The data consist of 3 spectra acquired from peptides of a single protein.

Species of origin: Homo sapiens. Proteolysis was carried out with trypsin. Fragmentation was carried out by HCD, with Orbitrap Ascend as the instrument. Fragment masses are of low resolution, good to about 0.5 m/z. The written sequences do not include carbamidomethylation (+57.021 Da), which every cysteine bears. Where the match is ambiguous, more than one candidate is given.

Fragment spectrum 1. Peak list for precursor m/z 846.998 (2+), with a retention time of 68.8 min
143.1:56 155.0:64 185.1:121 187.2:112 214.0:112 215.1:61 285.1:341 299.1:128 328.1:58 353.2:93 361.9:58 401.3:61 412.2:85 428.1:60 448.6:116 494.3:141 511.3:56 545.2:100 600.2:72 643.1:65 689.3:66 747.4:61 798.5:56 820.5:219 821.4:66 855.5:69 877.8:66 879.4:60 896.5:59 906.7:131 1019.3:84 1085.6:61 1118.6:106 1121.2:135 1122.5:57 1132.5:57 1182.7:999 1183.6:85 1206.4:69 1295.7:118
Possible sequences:
  VNALLPTETFIPVIR(+10.01) (confidence 99%)
Interpreted peaks: 185.1 -> y1; 214.0 -> b2; 285.1 -> b3; 428.1 -> y7^2+; 494.3 -> y4; 511.3 -> b5; 820.5 -> b8-H2O; 855.5 -> y7; 1085.6 -> y9; 1182.7 -> y10; 1183.6 -> y10 13C; 1295.7 -> y11

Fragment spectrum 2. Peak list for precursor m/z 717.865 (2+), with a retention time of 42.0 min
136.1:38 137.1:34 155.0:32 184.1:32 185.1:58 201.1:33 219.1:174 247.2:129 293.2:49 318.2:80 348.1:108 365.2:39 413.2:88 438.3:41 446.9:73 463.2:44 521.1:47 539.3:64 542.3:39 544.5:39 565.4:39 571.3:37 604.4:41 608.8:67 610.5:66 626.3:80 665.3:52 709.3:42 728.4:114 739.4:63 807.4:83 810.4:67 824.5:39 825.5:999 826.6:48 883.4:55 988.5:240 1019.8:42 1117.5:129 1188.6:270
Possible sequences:
  VFAEYPGSSAQLR(+10.01) (confidence 99%)
Interpreted peaks: 136.1 -> immonium Y; 185.1 -> y1; 219.1 -> a2; 247.2 -> b2; 318.2 -> b3; 413.2 -> y8^2+; 728.4 -> y7; 807.4 -> y8-H2O; 825.5 -> y8; 826.6 -> y8 13C; 988.5 -> y9; 1117.5 -> y10; 1188.6 -> y11

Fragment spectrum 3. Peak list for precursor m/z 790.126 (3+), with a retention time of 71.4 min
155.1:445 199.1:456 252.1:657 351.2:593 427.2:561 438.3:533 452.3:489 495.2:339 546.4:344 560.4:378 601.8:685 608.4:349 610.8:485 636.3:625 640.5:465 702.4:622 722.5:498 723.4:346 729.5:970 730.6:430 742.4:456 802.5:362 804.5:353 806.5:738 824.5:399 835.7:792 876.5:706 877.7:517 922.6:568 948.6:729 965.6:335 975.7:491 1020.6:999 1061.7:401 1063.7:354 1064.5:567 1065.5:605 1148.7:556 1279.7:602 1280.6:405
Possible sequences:
  HQLASISSPVVTSLLINLGSPVK(+8.01) (confidence 99%)
Interpreted peaks: 155.1 -> y1; 351.2 -> y3; 438.3 -> y4; 495.2 -> y5; 560.4 -> b11^2+; 608.4 -> y6; 610.8 -> b12^2+; 722.5 -> y7; 948.6 -> y9; 1020.6 -> b10; 1061.7 -> y10; 1148.7 -> y11

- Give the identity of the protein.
  HEAT repeat-containing protein 1 (HEATR1, Q9H583).